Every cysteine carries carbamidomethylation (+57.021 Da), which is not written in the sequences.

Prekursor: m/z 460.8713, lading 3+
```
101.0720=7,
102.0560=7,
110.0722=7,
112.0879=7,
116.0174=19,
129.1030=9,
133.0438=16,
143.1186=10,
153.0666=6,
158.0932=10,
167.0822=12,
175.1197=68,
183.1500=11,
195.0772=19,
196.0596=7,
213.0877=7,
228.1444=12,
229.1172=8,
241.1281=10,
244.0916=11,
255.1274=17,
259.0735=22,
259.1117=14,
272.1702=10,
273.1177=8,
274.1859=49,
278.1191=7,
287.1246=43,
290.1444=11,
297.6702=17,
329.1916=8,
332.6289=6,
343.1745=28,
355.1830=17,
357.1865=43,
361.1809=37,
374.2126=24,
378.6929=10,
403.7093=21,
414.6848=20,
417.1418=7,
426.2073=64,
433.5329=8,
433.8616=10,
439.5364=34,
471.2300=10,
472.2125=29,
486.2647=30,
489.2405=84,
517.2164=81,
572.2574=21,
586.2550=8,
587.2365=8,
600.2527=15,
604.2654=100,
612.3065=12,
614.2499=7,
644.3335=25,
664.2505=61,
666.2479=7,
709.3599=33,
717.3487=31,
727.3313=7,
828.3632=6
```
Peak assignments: {"101.0720": "imm. Q", "102.0560": "imm. E", "112.0879": "imm. R-17", "133.0438": "imm. C(cam)", "158.0932": "y1-17", "175.1197": "y1", "228.1444": "b2", "229.1172": "internal LD", "244.0916": "internal DQ", "259.1117": "b4(2+)", "273.1177": "y2-17", "290.1444": "y2", "329.1916": "a3", "332.6289": "b5(2+)", "343.1745": "y3-18", "357.1865": "b3", "361.1809": "y3", "439.5364": "parent-64(3+)", "471.2300": "y4-18", "472.2125": "y4-17", "489.2405": "y4", "517.2164": "b4", "586.2550": "y5-18", "587.2365": "y5-17", "600.2527": "b5-64", "604.2654": "y5", "664.2505": "b5", "717.3487": "y6", "828.3632": "b7-64"}
Best candidate: RAECM(+15.99)LDQADR, 99%
PTMs: oxidation on M5; Formula: C52H89N19O21S2; Calculated monoisotopic mass: 1379.5922 Da; Matched intensity: 56%; Protein: Lymphocyte cytosolic protein 1 (L-plastin) (LCP1, A0A671TQQ4); Protein positions: 327-337; Organism: Sparus aurata; Neutral mass: 1379.592 Da; Residues whose order the peaks leave open: R1-A2

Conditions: In terms of species, the sample is from Sparus aurata. Conditions of this sample: material: skin mucus; treatment: hypoxia. Peptides were generated by digestion with trypsin. Spectrometer: Q Exactive.